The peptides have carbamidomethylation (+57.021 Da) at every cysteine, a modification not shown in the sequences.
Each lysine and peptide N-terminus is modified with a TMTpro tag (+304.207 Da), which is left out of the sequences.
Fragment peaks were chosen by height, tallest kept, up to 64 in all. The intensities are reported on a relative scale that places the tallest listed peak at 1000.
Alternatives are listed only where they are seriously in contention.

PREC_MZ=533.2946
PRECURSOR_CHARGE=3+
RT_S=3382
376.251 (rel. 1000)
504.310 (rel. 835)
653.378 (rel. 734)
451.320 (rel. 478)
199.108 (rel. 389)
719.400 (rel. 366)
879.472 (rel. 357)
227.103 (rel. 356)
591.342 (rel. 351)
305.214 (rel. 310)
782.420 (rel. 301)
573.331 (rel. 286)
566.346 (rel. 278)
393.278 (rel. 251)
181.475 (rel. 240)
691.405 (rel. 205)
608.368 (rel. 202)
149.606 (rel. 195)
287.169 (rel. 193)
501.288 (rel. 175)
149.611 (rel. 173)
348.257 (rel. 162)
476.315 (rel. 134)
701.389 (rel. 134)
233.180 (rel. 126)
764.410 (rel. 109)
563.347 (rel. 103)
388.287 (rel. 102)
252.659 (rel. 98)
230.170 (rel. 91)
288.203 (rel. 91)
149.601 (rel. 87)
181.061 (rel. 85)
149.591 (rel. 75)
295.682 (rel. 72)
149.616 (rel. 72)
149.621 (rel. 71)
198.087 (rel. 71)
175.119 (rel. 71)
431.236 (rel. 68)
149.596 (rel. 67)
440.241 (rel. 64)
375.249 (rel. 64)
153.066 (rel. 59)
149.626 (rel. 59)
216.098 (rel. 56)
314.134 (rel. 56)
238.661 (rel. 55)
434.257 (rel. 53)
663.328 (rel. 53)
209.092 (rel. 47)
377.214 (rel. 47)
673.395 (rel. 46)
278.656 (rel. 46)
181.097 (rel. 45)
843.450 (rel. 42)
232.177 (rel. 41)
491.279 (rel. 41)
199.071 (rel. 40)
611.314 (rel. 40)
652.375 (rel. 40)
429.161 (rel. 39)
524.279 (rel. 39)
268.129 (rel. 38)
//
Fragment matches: {"376.25": "b1", "504.31": "b2", "653.38": "y3", "451.32": "y1", "199.11": "int PE-CO", "719.40": "b4", "879.47": "y5", "227.10": "int PE", "591.34": "b3", "305.21": "cleaved tag", "782.42": "y4", "573.33": "b3-H2O", "566.35": "y2", "691.41": "a4", "348.26": "a1", "476.32": "a2", "701.39": "b4-H2O", "764.41": "y4-H2O", "563.35": "a3", "198.09": "int QS-H2O", "431.24": "y5-H2O 2+", "440.24": "y5 2+", "216.10": "int QS", "314.13": "int PES", "209.09": "int PE-H2O", "429.16": "int PESD"}
Best match: AQSQPESDK
Reliability: 99%
Other candidates: none close
Elemental formula: C55[13C]14H114N14[15N]4O24
Mass error: +1.0 ppm
Neutral mass: 1596.862 Da
Order not shown by the fragments: none

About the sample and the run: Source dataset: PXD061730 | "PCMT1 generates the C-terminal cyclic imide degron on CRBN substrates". Species in the dataset: Homo sapiens and Mus musculus. Sample conditions: run type: fraction series; material: hippocampus; tmt channels: wild type and Crbn knockout mice (4 each); fraction: 10. Proteins were digested with trypsin. MS instrument: Orbitrap Eclipse | fragmentation: HCD.